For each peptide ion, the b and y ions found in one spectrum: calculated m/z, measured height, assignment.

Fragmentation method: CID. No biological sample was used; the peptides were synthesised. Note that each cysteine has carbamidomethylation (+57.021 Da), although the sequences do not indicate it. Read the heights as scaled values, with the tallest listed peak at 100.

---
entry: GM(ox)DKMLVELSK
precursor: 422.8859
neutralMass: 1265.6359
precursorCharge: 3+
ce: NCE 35
peaks:
  147.113: 5  # y1
  205.064: 3  # b2
  234.145: 8  # y2
  238.639: 5  # y4++
  288.174: 37  # y5++
  290.117: 5  # b5++
  320.091: 3  # b3
  344.716: 10  # y6++
  347.229: 58  # y3
  396.193: 53  # b7++
  410.236: 6  # y7++
  448.186: 6  # b4
  460.714: 11  # b8++
  474.283: 6  # y8++
  476.271: 100  # y4
  517.256: 8  # b9++
  531.797: 44  # y9++
  560.772: 6  # b10++
  575.340: 80  # y5
  579.227: 27  # b5
  688.424: 11  # y6
  692.311: 48  # b6
  791.379: 8  # b7
  920.422: 1  # b8

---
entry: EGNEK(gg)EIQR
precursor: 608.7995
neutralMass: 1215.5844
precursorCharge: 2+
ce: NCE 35
peaks:
  175.119: 17  # y1
  301.114: 2  # b3
  303.178: 80  # y2
  336.651: 2  # b5++
  394.225: 1  # y5++
  401.172: 4  # b6++
  416.262: 59  # y3
  430.157: 10  # b4
  457.714: 47  # b7++
  458.746: 8  # y6++
  515.767: 7  # y7++
  521.744: 4  # b8++
  544.278: 12  # y8++
  545.304: 27  # y4
  672.295: 2  # b5
  787.442: 9  # y5
  801.337: 20  # b6
  914.421: 100  # b7
  916.485: 40  # y6
  1030.528: 1  # y7
  1042.480: 52  # b8

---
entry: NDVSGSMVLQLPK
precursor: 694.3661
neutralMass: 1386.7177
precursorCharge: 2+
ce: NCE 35
peaks:
  230.077: 12  # b2
  244.166: 24  # y2
  329.146: 41  # b3
  357.250: 32  # y3
  414.754: 9  # y7++
  416.178: 9  # b4
  458.270: 6  # y8++
  473.199: 6  # b5
  485.308: 29  # y4
  486.781: 18  # y9++
  530.297: 6  # y10++
  560.231: 6  # b6
  579.831: 29  # y11++
  598.392: 35  # y5
  637.345: 15  # y12++
  790.340: 21  # b8
  828.501: 18  # y7
  903.424: 24  # b9
  915.533: 15  # y8
  972.555: 35  # y9
  1031.483: 35  # b10
  1059.587: 100  # y10
  1144.567: 29  # b11
  1158.655: 18  # y11
  1241.620: 12  # b12

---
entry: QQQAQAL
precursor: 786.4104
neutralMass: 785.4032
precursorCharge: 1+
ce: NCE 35
peaks:
  257.124: 6  # b2
  331.198: 8  # y3
  385.183: 8  # b3
  456.220: 19  # b4
  530.293: 19  # y5
  584.279: 44  # b5
  655.316: 100  # b6

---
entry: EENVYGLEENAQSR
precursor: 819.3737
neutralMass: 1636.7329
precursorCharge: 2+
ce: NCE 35
peaks:
  259.092: 2  # b2
  262.151: 4  # y2
  373.135: 6  # b3
  390.210: 8  # y3
  461.247: 10  # y4
  472.204: 11  # b4
  502.244: 1  # y9++
  575.290: 20  # y5
  583.775: 4  # y10++
  633.310: 3  # y11++
  635.267: 18  # b5
  690.331: 14  # y12++
  692.289: 4  # b6
  704.332: 32  # y6
  754.852: 4  # y13++
  805.373: 9  # b7
  833.375: 65  # y7
  934.415: 10  # b8
  946.459: 16  # y8
  1003.480: 100  # y9
  1063.458: 6  # b9
  1166.544: 87  # y10
  1177.501: 4  # b10
  1248.538: 6  # b11
  1265.612: 7  # y11
  1376.596: 5  # b12
  1379.655: 2  # y12
  1463.629: 2  # b13

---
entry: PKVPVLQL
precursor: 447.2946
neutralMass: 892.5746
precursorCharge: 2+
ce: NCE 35
peaks:
  132.102: 2  # y1
  226.155: 23  # b2
  260.160: 18  # y2
  261.176: 2  # b5++
  317.718: 6  # b6++
  325.223: 41  # b3
  373.245: 51  # y3
  381.747: 100  # b7++
  422.276: 4  # b4
  472.313: 2  # y4
  521.345: 21  # b5
  569.366: 41  # y5
  634.429: 46  # b6
  668.434: 32  # y6
  762.487: 15  # b7
  796.529: 2  # y7

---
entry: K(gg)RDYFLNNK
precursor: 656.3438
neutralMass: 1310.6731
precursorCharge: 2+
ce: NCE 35
peaks:
  244.645: 2  # y4++
  261.156: 20  # y2
  339.172: 2  # b4++
  375.199: 20  # y3
  399.246: 11  # b2
  399.711: 2  # y6++
  412.706: 10  # b5++
  457.224: 4  # y7++
  469.248: 12  # b6++
  488.283: 19  # y4
  514.273: 40  # b3
  526.270: 16  # b7++
  535.275: 4  # y8++
  583.291: 32  # b8++
  635.351: 32  # y5
  677.337: 21  # b4
  798.414: 33  # y6
  824.405: 51  # b5
  913.441: 7  # y7
  937.489: 100  # b6
  1051.532: 57  # b7
  1069.542: 8  # y8
  1165.575: 28  # b8

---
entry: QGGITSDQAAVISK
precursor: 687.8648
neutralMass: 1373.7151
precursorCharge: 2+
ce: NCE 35
peaks:
  234.145: 21  # y2
  243.109: 5  # b3
  347.229: 35  # y3
  356.193: 15  # b4
  358.719: 1  # y7++
  416.232: 2  # y8++
  446.297: 25  # y4
  457.241: 5  # b5
  459.748: 4  # y9++
  510.272: 12  # y10++
  517.334: 21  # y5
  544.273: 3  # b6
  566.814: 7  # y11++
  588.372: 11  # y6
  595.325: 10  # y12++
  623.836: 5  # y13++
  659.299: 14  # b7
  716.430: 15  # y7
  787.358: 2  # b8
  831.457: 28  # y8
  858.395: 2  # b9
  918.489: 77  # y9
  929.432: 7  # b10
  1019.537: 100  # y10
  1028.501: 18  # b11
  1132.621: 8  # y11
  1141.585: 14  # b12
  1189.642: 7  # y12
  1228.617: 5  # b13
  1246.664: 2  # y13

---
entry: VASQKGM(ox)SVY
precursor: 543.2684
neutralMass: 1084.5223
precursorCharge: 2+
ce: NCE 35
peaks:
  171.113: 9  # b2
  182.081: 24  # y1
  258.145: 21  # b3
  281.150: 7  # y2
  359.681: 6  # b7++
  368.182: 11  # y3
  386.203: 10  # b4
  403.197: 19  # b8++
  452.731: 100  # b9++
  458.216: 57  # y8++
  493.734: 9  # y9++
  514.298: 9  # b5
  515.217: 4  # y4
  572.238: 4  # y5
  700.333: 10  # y6
  718.355: 16  # b7
  805.387: 16  # b8
  828.392: 3  # y7
  904.456: 48  # b9
  915.424: 31  # y8
  986.461: 3  # y9